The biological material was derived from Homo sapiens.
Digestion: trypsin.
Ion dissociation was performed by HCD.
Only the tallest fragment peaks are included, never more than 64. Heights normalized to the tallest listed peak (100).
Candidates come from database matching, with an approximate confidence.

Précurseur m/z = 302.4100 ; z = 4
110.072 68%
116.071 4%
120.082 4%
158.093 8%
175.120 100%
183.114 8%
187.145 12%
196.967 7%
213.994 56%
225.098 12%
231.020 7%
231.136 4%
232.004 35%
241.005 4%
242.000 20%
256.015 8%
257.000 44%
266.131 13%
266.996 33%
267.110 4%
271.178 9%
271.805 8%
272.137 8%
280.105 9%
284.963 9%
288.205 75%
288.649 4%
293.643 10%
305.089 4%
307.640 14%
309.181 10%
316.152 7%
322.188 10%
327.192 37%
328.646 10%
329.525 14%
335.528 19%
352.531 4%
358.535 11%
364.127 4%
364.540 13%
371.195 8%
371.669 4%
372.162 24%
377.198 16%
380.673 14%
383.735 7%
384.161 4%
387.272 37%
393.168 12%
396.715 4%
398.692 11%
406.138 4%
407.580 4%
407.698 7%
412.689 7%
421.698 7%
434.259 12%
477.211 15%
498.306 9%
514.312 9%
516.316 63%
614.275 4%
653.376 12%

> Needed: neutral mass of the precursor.
Mass (neutral) 1205.611 Da, computed as (m/z − 1.00728) × 4.

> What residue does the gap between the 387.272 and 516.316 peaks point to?
The distance between the peaks is 129.044, which fits the residue mass of glutamate (E), 129.043.

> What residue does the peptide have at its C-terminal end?
It is arginine (R).

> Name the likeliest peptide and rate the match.
DSHTLHEVLR (90%)

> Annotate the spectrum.
Imm-H 110.072; y1-NH3+ 158.093; y1+ 175.120; int(SH) 225.098; int(HE) 267.110; y2-NH3+ 271.178; y2+ 288.205; y5++ 327.192; y8+++ 335.528; y9+++ 364.540; y6++ 383.735; y3+ 387.272; y7++ 434.259; y4-H2O+ 498.306; y4+ 516.316; y5+ 653.376